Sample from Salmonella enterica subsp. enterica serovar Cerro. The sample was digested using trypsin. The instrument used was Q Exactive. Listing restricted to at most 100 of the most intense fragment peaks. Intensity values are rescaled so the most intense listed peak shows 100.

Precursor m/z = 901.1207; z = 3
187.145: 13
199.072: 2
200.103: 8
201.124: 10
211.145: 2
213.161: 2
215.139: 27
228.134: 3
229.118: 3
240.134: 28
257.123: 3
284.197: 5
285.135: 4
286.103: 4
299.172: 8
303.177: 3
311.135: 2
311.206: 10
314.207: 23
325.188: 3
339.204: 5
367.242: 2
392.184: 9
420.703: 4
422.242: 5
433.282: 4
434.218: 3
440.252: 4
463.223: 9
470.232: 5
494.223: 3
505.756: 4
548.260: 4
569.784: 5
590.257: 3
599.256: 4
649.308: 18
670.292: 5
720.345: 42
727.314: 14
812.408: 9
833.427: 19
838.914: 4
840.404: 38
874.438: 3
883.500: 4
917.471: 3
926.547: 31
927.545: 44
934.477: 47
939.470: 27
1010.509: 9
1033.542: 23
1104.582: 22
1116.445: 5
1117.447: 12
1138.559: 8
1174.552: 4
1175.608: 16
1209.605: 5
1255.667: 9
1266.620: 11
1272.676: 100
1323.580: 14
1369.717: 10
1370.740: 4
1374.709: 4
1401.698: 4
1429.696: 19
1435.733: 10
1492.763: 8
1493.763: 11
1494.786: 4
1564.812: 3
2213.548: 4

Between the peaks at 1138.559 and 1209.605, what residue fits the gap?
Taking the difference yields 71.046, in agreement with alanine (A), residue mass 71.037.

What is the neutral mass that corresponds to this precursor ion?
The expression (m/z − 1.00728) × 3 evaluates to 2700.340 Da.

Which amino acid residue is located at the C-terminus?
R, that is, arginine.

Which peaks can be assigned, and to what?
- y(3) +AGR, 303.177
- y(4) +M, 434.218
- y(5) +N, 548.260
- y(6) +T, 649.308
- y(7) +A, 720.345
- y(8) +I, 833.427
- y(9) +T, 934.477
- y(10) +V, 1033.542
- y(11) +A, 1104.582
- y(12) +A, 1175.608
- y(13) +P, 1272.676
- y(14) +Y, 1435.733
- y(15) +G, 1492.763
- b(2) +FH, 285.135
- b(5) +ANE, 599.256
- b(6) +A, 670.292
- b(7) +G, 727.314
- b(8) +I, 840.404
- b(8)++, 420.703
- b(9) +V, 939.470
- b(9)++, 470.232
- b(10) +A, 1010.509
- b(10)++, 505.756
- b(11) +Q, 1138.559
- b(11)++, 569.784
- b(12) +A, 1209.605
- b(13) +G, 1266.620
- b(14) +Y, 1429.696
- a(8), 812.408
- a(14), 1401.698
- int. TI-CO, 187.145
- int. AQ, 200.103
- int. VT, 201.124
- int. IV, 213.161
- int. TI, 215.139
- int. PAA, 240.134
- int. QAG, 257.123
- int. IVA, 284.197
- int. VAQ, 299.172
- int. VTI, 314.207
- int. PAAV, 339.204
- int. PAAVT, 440.252
- y(15) isotope, 1493.763

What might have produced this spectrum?
FHANEAGIVAQAGYPAAVTIATNMAGR, confident, 99%

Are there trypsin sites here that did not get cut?
None present.

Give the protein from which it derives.
Protein translocase subunit SecA (secA, Q8ZRT7, Salmonella typhimurium), residues 483 to 509 (not unique: other genes encoding it, 2).

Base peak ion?
What appears at m/z 1272.676 is y(13), namely the last 13 residues (PAAVTIATNMAGR), charge 1+.